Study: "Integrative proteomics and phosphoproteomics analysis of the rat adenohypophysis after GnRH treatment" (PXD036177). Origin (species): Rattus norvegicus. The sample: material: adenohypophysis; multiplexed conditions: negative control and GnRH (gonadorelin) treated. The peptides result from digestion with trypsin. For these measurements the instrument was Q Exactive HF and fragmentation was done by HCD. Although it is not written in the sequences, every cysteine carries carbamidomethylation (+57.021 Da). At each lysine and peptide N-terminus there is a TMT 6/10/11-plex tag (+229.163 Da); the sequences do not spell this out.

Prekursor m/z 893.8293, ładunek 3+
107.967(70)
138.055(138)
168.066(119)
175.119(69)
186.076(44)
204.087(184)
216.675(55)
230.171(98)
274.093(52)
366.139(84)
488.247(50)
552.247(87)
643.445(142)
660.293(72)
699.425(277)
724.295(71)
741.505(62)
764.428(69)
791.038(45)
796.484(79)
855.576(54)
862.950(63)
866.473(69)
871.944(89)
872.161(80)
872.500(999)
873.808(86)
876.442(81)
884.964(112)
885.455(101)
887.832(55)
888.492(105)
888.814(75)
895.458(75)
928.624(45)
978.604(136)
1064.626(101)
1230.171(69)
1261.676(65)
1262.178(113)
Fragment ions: 175.119 [y1 +R], 552.247 [y4 +EM(+15.99)T], 724.295 [y6 +GD], 876.442 [y13(2+)], 928.624 [b4], 643.445 [b5(2+) +K], 741.505 [b7(2+) +PV], 791.038 [b8(2+) +V], 855.576 [b9(2+) +E], 978.604 [b11(2+) +MD], 1064.626 [b13(2+) +GD], 488.247 [y4-CH4SO], 660.293 [y6-CH4SO], 872.500 [precursor-CH4SO(3+)], 887.832 [precursor-H2O(3+)], 230.171 [intact tag]
Assignment: IKVEKPVVEMDGDEM(+15.99)TR, 99%
Modified residues: oxidation on M15
Calculated mass: 2678.4592 Da
Mass error: +2.6 ppm
Share of listed intensity explained: 49%
Observed mass: 2678.466 Da
Order taken from the database: I1-E4, P6-V7, M10-D11, G12-D13, E14-T16